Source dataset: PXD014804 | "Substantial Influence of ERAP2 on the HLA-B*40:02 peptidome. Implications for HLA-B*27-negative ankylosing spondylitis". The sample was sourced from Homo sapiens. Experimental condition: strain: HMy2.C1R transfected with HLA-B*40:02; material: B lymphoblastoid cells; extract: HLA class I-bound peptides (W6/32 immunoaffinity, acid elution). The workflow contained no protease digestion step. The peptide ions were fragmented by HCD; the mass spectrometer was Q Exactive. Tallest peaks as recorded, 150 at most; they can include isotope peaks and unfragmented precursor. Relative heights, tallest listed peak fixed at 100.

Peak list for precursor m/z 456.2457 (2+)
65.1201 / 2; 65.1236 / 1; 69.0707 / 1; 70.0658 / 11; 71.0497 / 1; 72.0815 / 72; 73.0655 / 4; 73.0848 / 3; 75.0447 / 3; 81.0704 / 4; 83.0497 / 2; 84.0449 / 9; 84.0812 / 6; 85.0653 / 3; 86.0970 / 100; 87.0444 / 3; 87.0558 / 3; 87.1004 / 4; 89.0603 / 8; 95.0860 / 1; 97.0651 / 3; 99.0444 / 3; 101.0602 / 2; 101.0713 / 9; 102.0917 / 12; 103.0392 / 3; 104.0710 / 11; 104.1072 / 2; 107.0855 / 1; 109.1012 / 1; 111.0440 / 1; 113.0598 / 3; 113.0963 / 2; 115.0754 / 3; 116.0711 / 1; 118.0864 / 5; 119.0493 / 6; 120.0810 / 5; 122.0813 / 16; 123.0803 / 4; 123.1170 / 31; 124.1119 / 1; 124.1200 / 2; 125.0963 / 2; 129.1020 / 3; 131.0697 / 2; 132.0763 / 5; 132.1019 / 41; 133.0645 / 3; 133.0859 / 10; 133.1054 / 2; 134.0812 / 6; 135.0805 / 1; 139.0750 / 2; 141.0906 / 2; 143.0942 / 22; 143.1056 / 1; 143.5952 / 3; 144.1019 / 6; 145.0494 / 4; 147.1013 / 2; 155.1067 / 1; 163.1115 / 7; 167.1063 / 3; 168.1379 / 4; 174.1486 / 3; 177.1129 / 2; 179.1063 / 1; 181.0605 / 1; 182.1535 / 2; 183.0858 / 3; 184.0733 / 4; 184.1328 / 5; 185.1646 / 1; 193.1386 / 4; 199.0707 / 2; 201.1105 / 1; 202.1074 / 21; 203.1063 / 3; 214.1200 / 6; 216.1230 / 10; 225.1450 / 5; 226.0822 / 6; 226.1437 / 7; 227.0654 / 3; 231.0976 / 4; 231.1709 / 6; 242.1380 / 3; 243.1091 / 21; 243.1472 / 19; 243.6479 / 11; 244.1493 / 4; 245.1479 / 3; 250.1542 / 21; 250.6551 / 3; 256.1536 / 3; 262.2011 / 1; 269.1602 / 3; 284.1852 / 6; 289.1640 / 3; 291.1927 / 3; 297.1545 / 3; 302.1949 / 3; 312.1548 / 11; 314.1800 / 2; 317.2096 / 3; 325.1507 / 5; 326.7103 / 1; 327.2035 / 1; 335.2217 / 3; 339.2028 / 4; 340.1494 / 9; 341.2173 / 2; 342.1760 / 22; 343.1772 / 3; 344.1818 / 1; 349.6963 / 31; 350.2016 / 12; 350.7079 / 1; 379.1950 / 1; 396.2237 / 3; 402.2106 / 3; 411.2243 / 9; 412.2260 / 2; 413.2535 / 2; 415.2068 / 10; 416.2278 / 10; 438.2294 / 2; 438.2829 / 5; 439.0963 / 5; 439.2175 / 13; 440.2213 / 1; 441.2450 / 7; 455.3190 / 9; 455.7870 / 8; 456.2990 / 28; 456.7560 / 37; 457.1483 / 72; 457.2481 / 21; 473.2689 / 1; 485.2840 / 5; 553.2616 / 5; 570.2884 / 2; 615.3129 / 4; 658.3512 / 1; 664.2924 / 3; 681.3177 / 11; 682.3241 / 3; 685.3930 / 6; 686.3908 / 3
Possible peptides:
1. [Gln->pyro-Glu]-QDIVNQVL, confident
Modified residues: cyclisation to pyroglutamate on the N-terminus; Calculated mass: 910.4760 Da; Matched intensity: 32%; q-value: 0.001; Protein match: Charged multivesicular body protein 2b (CHMP2B, Q9UQN3); Position in protein: 160-167; Species: Homo sapiens
Ion assignments: 132.1019 y1, 231.1709 y2, 473.2689 y4, 227.0654 b2, 340.1494 b3, 439.2175 b4, 553.2616 b5, 681.3177 b6, 341.2173 y3-H2O, 664.2924 b6-NH3, 84.0449 a1, 199.0707 a2, 312.1548 a3, 411.2243 a4, 327.2035 int IVN, 342.1760 int VNQ, 441.2450 int VNQV, 72.0815 imm(V), 86.0970 imm(L/I), 87.0558 imm(N), 101.0713 imm(Q), 73.0848 imm(V) M+1, 87.1004 imm(L/I) M+1, 133.1054 y1 M+1, 343.1772 int VNQ M+1, 344.1818 int VNQ M+2, 412.2260 a4 M+1, 440.2213 b4 M+1, 682.3241 b6 M+1